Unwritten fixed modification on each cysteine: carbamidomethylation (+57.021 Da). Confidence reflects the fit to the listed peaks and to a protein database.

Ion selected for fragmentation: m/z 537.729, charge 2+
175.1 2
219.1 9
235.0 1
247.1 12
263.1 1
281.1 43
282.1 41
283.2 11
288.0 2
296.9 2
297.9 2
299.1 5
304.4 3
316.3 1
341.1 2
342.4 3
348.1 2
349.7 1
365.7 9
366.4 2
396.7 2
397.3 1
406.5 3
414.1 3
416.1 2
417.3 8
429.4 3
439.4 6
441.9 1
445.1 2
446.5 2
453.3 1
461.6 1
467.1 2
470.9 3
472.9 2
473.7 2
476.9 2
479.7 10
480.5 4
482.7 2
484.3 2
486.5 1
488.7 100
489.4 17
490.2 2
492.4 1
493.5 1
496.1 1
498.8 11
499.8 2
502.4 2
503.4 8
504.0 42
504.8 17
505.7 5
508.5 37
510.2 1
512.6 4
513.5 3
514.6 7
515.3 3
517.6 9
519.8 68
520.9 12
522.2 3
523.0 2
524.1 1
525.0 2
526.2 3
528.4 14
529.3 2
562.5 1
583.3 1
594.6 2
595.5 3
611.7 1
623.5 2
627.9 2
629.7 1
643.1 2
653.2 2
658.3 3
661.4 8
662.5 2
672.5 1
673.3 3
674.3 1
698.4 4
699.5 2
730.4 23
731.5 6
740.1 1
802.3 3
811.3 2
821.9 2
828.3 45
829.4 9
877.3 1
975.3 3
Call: VFS(ph)EDLER, probability 99%
Modifications: phosphorylation on S3
Share of listed intensity explained: 35%
Bond coverage: 6 of 7
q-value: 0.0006
Stretches of unproven order: E4-D5
Peak annotations: 175.1 -> y1, 219.1 -> a2, 247.1 -> b2, 304.4 -> y2, 365.7 -> y6-H3PO4++, 414.1 -> b3, 417.3 -> y3, 445.1 -> b4-H3PO4, 488.7 -> prec-H3PO4++, 658.3 -> b5, 661.4 -> y5, 662.5 -> y5 13C, 673.3 -> b6-H3PO4, 674.3 -> b6-H3PO4 13C, 730.4 -> y6-H3PO4, 731.5 -> y6-H3PO4 13C, 802.3 -> b7-H3PO4, 828.3 -> y6, 829.4 -> y6 13C, 975.3 -> y7

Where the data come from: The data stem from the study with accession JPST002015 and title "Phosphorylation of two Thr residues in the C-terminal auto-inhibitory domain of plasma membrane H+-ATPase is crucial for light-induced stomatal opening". The sample was obtained from Arabidopsis thaliana. Sample details: material: guard cell protoplasts; extract: phosphopeptides (HAMMOC enrichment). The proteins underwent trypsin digestion. Spectra were acquired on LTQ Orbitrap. Fragment masses are of low resolution, good to about 0.5 m/z.